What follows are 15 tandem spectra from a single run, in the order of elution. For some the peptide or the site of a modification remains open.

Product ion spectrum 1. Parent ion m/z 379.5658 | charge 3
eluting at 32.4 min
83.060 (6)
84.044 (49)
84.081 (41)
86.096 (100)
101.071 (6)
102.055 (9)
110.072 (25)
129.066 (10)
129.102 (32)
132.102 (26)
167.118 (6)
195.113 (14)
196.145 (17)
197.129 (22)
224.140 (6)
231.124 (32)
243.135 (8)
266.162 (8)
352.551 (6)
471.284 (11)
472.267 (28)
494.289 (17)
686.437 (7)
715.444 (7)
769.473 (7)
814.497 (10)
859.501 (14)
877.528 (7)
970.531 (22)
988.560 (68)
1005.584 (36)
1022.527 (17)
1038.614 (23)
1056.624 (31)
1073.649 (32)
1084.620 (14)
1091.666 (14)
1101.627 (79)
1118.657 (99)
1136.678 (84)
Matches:
1) QLKHKLEQL (confidence 90%)
Calculated monoisotopic mass: 1135.6713 Da
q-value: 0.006
Peak labels: 132.102 -> y1 | 877.528 -> b7 | 1005.584 -> b8 | 243.135 -> y2-NH3 | 224.140 -> b2-H2O | 859.501 -> b7-H2O | 988.560 -> b8-NH3 | 494.289 -> b8-H2O²⁺ | 101.071 -> a1 | 1136.678 -> precursor | 84.044 -> imm. E-H2O | 84.081 -> imm. K-NH3 | 86.096 -> imm. L/I | 102.055 -> imm. E | 110.072 -> imm. H

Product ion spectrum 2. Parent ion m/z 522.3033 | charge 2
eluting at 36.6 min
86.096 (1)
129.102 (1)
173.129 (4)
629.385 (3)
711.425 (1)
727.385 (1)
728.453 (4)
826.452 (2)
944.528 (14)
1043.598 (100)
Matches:
1) SLDGRQIRV (confidence 60%)
Peak labels: 728.453 -> y6 | 711.425 -> y6-NH3 | 826.452 -> y7-NH3 | 173.129 -> a2 | 1043.598 -> precursor | 86.096 -> imm. L/I

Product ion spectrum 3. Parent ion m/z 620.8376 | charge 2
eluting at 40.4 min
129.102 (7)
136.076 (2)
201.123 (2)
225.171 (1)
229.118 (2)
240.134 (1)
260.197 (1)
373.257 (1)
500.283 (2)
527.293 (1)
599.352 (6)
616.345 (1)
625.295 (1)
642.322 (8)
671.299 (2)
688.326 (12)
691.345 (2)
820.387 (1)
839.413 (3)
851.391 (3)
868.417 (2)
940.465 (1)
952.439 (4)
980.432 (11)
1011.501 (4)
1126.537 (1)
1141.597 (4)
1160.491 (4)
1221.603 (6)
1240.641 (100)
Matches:
1) RLAADDPEVRV (confidence 90%)
Calculated monoisotopic mass: 1239.6571 Da
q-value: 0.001
Peak labels: 373.257 -> y3 | 599.352 -> y5 | 527.293 -> b5 | 642.322 -> b6 | 868.417 -> b8 | 625.295 -> b6-NH3 | 851.391 -> b8-NH3

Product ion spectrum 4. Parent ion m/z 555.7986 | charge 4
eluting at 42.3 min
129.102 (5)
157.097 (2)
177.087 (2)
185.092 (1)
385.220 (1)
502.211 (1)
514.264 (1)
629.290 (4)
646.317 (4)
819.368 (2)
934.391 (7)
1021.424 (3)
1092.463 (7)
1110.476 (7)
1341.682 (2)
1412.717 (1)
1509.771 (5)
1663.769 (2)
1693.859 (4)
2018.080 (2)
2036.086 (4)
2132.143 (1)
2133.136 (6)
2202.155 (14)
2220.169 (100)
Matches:
1) SPTIKPSPAASKEYFQKVNQ (confidence 90%)
Calculated monoisotopic mass: 2219.1586 Da
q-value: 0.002
Peak labels: 1341.682 -> y11 | 1412.717 -> y12 | 1509.771 -> y13 | 1693.859 -> y15 | 2036.086 -> y18 | 2133.136 -> y19 | 185.092 -> b2 | 2018.080 -> y18-H2O | 157.097 -> a2 | 2220.169 -> precursor

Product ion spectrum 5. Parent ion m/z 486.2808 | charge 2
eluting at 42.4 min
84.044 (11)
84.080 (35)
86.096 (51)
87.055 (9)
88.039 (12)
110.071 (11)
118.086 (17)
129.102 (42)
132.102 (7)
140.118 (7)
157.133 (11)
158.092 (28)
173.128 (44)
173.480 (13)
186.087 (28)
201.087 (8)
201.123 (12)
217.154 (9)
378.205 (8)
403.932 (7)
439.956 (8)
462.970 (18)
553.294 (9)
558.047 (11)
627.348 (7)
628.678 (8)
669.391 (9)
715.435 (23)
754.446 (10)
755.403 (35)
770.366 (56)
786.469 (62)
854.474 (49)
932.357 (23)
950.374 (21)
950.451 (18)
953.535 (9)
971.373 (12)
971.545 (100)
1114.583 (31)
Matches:
1) NAAEKLQVV (confidence 99%)
Calculated monoisotopic mass: 970.5447 Da
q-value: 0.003
Peak labels: 118.086 -> y1 | 217.154 -> y2 | 715.435 -> y6 | 786.469 -> y7 | 186.087 -> b2 | 627.348 -> b6 | 755.403 -> b7 | 378.205 -> b7²⁺ | 854.474 -> b8 | 87.055 -> a1 | 158.092 -> a2 | 971.545 -> precursor | 84.044 -> imm. E-H2O | 84.080 -> imm. K-NH3 | 86.096 -> imm. L/I

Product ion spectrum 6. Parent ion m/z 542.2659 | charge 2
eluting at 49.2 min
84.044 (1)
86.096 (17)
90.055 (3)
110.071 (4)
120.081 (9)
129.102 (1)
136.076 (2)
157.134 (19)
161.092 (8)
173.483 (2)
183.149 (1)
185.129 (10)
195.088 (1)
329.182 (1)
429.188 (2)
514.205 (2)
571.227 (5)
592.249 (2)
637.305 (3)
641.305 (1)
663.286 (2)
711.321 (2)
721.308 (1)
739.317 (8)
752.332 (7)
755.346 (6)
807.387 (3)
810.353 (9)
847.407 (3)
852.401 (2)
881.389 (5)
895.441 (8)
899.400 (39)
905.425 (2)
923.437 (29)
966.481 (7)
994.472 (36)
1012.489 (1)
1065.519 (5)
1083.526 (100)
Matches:
1) ALFDGHGGPAAA (confidence 99%)
Calculated monoisotopic mass: 1082.5145 Da
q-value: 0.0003
Peak labels: 90.055 -> y1 | 161.092 -> y2 | 329.182 -> y4 | 637.305 -> y8 | 752.332 -> y9 | 899.400 -> y10 | 1012.489 -> y11 | 185.129 -> b2 | 641.305 -> b6 | 755.346 -> b8 | 852.401 -> b9 | 923.437 -> b10 | 994.472 -> b11 | 881.389 -> y10-H2O | 905.425 -> b10-H2O | 157.134 -> a2 | 895.441 -> a10 | 966.481 -> a11 | 1083.526 -> precursor | 195.088 -> int GH | 86.096 -> imm. L/I | 110.071 -> imm. H | 120.081 -> imm. F

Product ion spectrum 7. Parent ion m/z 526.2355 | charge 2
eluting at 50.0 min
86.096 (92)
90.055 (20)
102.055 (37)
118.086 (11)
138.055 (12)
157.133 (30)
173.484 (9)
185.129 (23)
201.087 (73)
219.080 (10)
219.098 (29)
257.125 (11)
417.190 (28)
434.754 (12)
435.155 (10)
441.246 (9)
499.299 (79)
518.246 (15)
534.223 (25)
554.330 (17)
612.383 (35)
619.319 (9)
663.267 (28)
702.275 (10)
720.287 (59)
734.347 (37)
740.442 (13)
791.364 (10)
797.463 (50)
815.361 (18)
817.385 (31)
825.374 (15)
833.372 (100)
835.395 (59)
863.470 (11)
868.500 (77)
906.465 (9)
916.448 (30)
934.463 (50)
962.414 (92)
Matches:
1) AM[Oxidation]SEVEGLEA (confidence 99%)
Calculated monoisotopic mass: 1050.4539 Da
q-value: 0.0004
Peak labels: 90.055 -> y1 | 219.098 -> y2 | 518.246 -> y5 | 219.080 -> b2 | 435.155 -> b4 | 534.223 -> b5 | 663.267 -> b6 | 720.287 -> b7 | 833.372 -> b8 | 962.414 -> b9 | 201.087 -> y2-H2O | 702.275 -> b7-H2O | 815.361 -> b8-H2O | 86.096 -> imm. L/I | 102.055 -> imm. E
Looks chimeric with: ALAGQLPAVGR [z=2] - 185.129 -> b2 | 441.246 -> b5 | 499.299 -> y5 | 554.330 -> b6 | 612.383 -> y6 | 740.442 -> y7 | 797.463 -> y8 | 868.500 -> y9

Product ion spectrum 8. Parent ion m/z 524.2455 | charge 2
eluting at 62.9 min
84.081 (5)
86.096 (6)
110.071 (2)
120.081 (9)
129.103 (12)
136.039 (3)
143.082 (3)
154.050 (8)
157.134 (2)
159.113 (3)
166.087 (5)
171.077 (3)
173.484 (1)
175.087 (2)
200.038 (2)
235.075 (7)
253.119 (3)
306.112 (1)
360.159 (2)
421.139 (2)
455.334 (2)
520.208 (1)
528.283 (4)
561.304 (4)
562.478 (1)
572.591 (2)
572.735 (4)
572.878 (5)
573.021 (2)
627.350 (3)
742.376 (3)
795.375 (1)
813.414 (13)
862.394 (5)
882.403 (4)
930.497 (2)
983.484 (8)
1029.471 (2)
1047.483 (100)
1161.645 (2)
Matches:
1) SM[Oxidation]ADVKFSF (confidence 99%)
Calculated monoisotopic mass: 1046.4743 Da
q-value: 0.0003
Peak labels: 166.087 -> y1 | 253.119 -> y2 | 528.283 -> y4 | 627.350 -> y5 | 742.376 -> y6 | 813.414 -> y7 | 235.075 -> b2 | 306.112 -> b3 | 421.139 -> b4 | 520.208 -> b5 | 795.375 -> b7 | 882.403 -> b8 | 171.077 -> b2-CH4SO | 1047.483 -> precursor | 84.081 -> imm. K-NH3 | 120.081 -> imm. F

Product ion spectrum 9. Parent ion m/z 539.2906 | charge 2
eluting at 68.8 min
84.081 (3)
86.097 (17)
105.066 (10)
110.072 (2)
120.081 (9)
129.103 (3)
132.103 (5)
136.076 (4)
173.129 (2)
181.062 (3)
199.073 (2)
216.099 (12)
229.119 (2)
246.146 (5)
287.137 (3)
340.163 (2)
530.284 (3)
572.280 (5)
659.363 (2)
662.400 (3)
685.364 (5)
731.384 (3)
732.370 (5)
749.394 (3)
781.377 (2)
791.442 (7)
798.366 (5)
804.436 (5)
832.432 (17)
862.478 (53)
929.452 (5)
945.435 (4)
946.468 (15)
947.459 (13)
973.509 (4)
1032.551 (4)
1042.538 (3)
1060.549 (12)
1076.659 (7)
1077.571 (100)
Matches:
1) SQAERLFNL (confidence 99%)
Calculated monoisotopic mass: 1076.5615 Da
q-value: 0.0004
Peak labels: 132.103 -> y1 | 246.146 -> y2 | 662.400 -> y5 | 791.442 -> y6 | 862.478 -> y7 | 216.099 -> b2 | 287.137 -> b3 | 572.280 -> b5 | 685.364 -> b6 | 832.432 -> b7 | 946.468 -> b8 | 229.119 -> y2-NH3 | 973.509 -> y8-NH3 | 199.073 -> b2-NH3 | 929.452 -> b8-NH3 | 804.436 -> a7 | 530.284 -> precursor-H2O²⁺ | 1077.571 -> precursor | 86.097 -> imm. L/I | 120.081 -> imm. F

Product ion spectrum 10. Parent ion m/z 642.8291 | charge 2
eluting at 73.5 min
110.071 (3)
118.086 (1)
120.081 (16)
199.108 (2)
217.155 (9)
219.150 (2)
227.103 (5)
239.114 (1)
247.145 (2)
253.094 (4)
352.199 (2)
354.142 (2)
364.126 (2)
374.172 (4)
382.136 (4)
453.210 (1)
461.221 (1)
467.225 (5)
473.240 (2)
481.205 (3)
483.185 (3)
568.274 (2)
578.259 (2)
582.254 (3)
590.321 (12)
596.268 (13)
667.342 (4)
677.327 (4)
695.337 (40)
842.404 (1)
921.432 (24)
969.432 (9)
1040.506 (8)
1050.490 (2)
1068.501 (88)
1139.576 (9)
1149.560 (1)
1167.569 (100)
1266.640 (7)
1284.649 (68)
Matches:
1) LTHDEVPEFVV (confidence 99%)
Calculated monoisotopic mass: 1283.6398 Da
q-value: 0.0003
Peak labels: 118.086 -> y1 | 217.155 -> y2 | 590.321 -> y5 | 352.199 -> b3 | 467.225 -> b4 | 596.268 -> b5 | 695.337 -> b6 | 921.432 -> b8 | 461.221 -> b8²⁺ | 1068.501 -> b9 | 1167.569 -> b10 | 578.259 -> b5-H2O | 677.327 -> b6-H2O | 1050.490 -> b9-H2O | 1149.560 -> b10-H2O | 568.274 -> a5 | 667.342 -> a6 | 1040.506 -> a9 | 1139.576 -> a10 | 1284.649 -> precursor | 199.108 -> int PE-CO | 219.150 -> int FV-CO | 227.103 -> int PE | 239.114 -> int TH | 247.145 -> int FV | 253.094 -> int HD | 354.142 -> int THD | 364.126 -> int HDE-H2O | 374.172 -> int PEF | 382.136 -> int HDE | 473.240 -> int VPEF | 481.205 -> int HDEV | 483.185 -> int THDE | 110.071 -> imm. H | 120.081 -> imm. F

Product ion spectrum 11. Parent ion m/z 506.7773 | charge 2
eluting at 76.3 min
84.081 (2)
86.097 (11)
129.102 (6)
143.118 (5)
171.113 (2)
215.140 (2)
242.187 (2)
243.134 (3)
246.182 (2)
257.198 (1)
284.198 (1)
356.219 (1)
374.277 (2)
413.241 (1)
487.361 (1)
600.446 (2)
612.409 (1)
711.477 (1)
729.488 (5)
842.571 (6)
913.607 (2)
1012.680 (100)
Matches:
1) HLIPETFGV (confidence 60%)
Peak labels: 86.097 -> imm. L/I
Looks chimeric with: GLIEILKKV [z=2] - 171.113 -> b2 | 246.182 -> y2 | 284.198 -> b3 | 374.277 -> y3 | 413.241 -> b4 | 487.361 -> y4 | 600.446 -> y5 | 729.488 -> y6 | 842.571 -> y7

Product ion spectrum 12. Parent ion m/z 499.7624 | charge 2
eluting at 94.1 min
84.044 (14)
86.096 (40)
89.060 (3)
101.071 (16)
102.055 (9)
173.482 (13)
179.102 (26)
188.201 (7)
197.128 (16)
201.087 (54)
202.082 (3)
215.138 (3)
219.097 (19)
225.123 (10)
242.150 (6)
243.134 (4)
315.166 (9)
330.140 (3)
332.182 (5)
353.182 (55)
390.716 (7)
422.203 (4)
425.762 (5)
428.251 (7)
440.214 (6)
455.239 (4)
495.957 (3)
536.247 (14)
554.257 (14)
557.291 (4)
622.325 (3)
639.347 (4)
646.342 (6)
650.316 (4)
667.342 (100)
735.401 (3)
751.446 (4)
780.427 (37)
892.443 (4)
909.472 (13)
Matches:
1) [Gln->pyro-Glu]-QLQSNIIEA (confidence 99%)
Calculated monoisotopic mass: 997.5080 Da
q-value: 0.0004
Peak labels: 219.097 -> y2 | 332.182 -> y3 | 646.342 -> y6 | 225.123 -> b2 | 353.182 -> b3 | 440.214 -> b4 | 554.257 -> b5 | 667.342 -> b6 | 780.427 -> b7 | 909.472 -> b8 | 201.087 -> y2-H2O | 422.203 -> b4-H2O | 536.247 -> b5-H2O | 650.316 -> b6-NH3 | 892.443 -> b8-NH3 | 84.044 -> a1 | 197.128 -> a2 | 639.347 -> a6 | 202.082 -> int SN | 215.138 -> int IE-CO | 242.150 -> int LQ | 243.134 -> int IE | 315.166 -> int SNI | 330.140 -> int QSN | 428.251 -> int SNII | 86.096 -> imm. L/I | 101.071 -> imm. Q | 102.055 -> imm. E

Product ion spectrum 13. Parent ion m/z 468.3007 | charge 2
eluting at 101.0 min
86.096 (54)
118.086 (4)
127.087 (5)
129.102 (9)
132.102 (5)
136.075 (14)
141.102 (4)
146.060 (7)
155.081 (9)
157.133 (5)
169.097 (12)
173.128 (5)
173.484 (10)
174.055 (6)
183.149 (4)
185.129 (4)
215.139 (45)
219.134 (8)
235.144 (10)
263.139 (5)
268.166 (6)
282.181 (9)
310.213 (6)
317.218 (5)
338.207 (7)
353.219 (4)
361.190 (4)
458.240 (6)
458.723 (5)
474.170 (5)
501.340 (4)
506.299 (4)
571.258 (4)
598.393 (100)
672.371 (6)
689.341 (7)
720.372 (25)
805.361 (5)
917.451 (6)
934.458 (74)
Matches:
1) [Gln->pyro-Glu]-QLIPALAKV (confidence 99%)
Calculated monoisotopic mass: 934.5852 Da
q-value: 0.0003
Peak labels: 118.086 -> y1 | 317.218 -> y3 | 501.340 -> y5 | 598.393 -> y6 | 338.207 -> b3 | 506.299 -> b5 | 310.213 -> a3 | 282.181 -> int IPA | 353.219 -> int PALA | 86.096 -> imm. L/I

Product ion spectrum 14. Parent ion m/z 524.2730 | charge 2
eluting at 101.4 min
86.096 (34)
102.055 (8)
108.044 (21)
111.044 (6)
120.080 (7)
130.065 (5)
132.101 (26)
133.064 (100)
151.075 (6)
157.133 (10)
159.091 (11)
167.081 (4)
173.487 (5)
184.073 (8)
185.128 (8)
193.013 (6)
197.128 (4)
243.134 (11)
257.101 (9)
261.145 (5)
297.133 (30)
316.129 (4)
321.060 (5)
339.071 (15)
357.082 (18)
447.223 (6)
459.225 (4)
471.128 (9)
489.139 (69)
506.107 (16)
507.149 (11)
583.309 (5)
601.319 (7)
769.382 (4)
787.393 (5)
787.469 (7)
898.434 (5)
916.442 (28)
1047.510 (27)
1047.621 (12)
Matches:
1) ALESSLWEL (confidence 99%)
Calculated monoisotopic mass: 1046.5284 Da
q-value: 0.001
Peak labels: 132.101 -> y1 | 261.145 -> y2 | 447.223 -> y3 | 185.128 -> b2 | 601.319 -> b6 | 787.393 -> b7 | 916.442 -> b8 | 243.134 -> y2-H2O | 583.309 -> b6-H2O | 769.382 -> b7-H2O | 898.434 -> b8-H2O | 157.133 -> a2 | 86.096 -> imm. L/I | 102.055 -> imm. E | 159.091 -> imm. W

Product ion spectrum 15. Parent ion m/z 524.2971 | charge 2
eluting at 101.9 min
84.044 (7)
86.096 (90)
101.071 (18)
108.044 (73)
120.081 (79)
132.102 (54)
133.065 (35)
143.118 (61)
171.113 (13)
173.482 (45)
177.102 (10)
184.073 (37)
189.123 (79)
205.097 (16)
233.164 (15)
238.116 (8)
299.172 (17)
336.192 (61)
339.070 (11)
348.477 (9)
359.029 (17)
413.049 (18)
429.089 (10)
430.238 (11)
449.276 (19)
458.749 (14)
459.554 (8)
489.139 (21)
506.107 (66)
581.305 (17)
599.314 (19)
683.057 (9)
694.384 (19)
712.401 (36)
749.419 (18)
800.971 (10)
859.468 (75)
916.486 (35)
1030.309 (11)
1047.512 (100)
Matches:
1) GIQGGSVLFGL (confidence 99%)
Calculated monoisotopic mass: 1046.5760 Da
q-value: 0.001
Peak labels: 132.102 -> y1 | 189.123 -> y2 | 336.192 -> y3 | 449.276 -> y4 | 749.419 -> y8 | 171.113 -> b2 | 299.172 -> b3 | 599.314 -> b7 | 712.401 -> b8 | 859.468 -> b9 | 916.486 -> b10 | 581.305 -> b7-H2O | 694.384 -> b8-H2O | 143.118 -> a2 | 177.102 -> int FG-CO | 205.097 -> int FG | 84.044 -> imm. Q-NH3 | 86.096 -> imm. L/I | 101.071 -> imm. Q | 120.081 -> imm. F

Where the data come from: Sample source (organism): Homo sapiens. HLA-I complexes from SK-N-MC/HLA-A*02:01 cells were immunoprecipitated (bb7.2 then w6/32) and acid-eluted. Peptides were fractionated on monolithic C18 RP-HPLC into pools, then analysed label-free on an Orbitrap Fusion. No enzymatic digestion preceded the measurement of these peptides. Mass spectrometer used: Orbitrap Fusion.